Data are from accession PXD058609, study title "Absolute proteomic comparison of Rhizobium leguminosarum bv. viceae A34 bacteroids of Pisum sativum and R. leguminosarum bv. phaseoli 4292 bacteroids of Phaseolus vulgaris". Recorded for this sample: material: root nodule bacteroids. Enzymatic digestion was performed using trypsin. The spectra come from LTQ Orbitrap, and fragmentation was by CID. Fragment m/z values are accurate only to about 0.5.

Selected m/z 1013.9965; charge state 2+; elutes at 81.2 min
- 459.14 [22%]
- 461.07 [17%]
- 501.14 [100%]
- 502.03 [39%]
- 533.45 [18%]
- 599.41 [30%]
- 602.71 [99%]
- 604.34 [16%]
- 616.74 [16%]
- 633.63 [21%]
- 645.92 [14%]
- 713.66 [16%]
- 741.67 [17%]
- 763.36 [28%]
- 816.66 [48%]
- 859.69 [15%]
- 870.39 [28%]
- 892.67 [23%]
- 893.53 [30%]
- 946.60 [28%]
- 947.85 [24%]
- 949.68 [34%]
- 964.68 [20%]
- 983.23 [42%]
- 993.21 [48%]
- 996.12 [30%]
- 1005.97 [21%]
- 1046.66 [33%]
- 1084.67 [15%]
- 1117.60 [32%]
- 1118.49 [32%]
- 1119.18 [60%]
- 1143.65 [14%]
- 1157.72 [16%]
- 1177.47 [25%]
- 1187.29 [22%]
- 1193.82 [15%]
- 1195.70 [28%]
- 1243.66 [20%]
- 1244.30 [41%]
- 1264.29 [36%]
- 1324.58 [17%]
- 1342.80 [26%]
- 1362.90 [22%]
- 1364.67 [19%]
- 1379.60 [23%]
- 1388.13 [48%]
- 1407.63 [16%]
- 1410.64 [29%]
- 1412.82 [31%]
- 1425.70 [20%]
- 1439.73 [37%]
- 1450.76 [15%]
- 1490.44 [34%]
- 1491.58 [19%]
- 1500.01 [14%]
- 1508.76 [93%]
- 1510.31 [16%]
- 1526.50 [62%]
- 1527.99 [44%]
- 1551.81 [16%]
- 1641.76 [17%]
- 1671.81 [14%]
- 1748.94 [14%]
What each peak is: 459.14 b4-NH3 | 501.14 y4 | 502.03 y4 isotope | 763.36 b7 | 816.66 y7 | 964.68 y17²⁺ | 1046.66 y9 | 1117.60 y10 | 1379.60 y12 | 1407.63 b13-H2O | 1425.70 b13 | 1450.76 y13 | 1508.76 b14-H2O | 1526.50 b14 | 1551.81 y14
Assignment: VDNFTADFATETLTPAWK
Est. probability: 0.99
Chemical formula: C93H135N21O30; Calculated mass: 2025.9684 Da; Share of listed intensity explained: 30%; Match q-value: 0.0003